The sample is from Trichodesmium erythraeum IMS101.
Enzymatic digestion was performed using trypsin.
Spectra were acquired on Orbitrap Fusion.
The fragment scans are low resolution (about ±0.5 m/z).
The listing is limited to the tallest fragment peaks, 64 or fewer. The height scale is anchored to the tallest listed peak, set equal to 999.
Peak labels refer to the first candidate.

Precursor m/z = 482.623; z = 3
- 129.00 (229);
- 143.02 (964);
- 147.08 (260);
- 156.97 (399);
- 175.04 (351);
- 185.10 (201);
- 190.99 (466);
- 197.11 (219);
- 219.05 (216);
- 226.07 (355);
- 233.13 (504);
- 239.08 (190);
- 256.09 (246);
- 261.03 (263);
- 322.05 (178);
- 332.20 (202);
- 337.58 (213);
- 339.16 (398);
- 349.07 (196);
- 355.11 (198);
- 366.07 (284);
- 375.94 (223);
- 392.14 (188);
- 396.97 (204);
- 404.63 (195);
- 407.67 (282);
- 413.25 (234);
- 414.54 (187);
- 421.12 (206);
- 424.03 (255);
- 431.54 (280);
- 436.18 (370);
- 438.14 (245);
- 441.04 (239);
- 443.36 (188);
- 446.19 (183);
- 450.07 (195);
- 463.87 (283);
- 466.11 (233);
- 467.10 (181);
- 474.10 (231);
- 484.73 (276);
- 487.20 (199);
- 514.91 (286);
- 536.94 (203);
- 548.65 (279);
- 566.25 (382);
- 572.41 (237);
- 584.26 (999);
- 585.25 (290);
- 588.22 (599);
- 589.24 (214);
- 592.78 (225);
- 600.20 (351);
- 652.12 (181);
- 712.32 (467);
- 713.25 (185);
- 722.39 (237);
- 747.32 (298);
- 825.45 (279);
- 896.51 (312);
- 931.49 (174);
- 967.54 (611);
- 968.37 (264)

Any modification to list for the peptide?
None.

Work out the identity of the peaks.
| m/z | ion |
|---|---|
| 129.00 | y1-H2O |
| 147.08 | y1 |
| 190.99 | a2 |
| 219.05 | b2 |
| 366.07 | b3 |
| 413.25 | y7++ |
| 484.73 | y9++ |
| 487.20 | y4 |
| 566.25 | y5-H2O |
| 584.26 | y5 |
| 585.25 | y5 iso1 |
| 712.32 | y6 |
| 713.25 | y6 iso1 |
| 825.45 | y7 |
| 896.51 | y8 |
| 967.54 | y9 |
| 968.37 | y9 iso1 |

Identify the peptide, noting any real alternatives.
SMFLAALKPQLVK (prob. 99%)